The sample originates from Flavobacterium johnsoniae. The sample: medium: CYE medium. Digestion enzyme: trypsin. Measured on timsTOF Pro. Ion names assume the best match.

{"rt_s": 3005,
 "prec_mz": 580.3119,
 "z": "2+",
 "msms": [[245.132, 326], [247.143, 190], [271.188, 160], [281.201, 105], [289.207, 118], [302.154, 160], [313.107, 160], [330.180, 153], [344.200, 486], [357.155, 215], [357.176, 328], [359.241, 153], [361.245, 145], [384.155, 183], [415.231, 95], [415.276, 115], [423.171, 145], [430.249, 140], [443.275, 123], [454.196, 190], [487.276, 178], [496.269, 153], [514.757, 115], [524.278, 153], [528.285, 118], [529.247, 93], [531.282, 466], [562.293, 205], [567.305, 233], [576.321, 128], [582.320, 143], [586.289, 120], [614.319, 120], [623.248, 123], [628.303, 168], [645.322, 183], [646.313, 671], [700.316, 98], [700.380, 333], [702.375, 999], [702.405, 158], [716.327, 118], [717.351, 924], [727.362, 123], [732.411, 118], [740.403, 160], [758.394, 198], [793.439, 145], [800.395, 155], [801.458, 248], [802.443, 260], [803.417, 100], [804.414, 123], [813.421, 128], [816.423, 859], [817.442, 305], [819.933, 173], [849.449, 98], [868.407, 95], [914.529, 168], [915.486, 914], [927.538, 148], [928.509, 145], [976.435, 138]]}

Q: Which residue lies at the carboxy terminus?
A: Arginine, i.e. R.

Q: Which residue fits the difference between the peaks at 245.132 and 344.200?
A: Gap 99.068: valine (V), residue mass 99.068.

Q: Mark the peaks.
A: {"y3": 359.24, "y5": 531.28, "y6": 646.31, "y7": 717.35, "y8": 816.42, "y9": 915.49, "b2": 245.13, "b3": 344.20, "b4": 443.28, "y6-H2O": 628.30, "y7-NH3": 700.32, "a4": 415.28, "internal GDIA": 357.18}

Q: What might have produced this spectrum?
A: MIVVADGDIAR (near certain, 99%)

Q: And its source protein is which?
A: Gliding motility protein GldG (gldG, Q93LN0), residues 456 to 466; the same sequence is also encoded elsewhere (other genes: 2).

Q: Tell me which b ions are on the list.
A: b2, b3 and b4.

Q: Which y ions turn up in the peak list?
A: y3, y5, y6, y7, y8 and y9.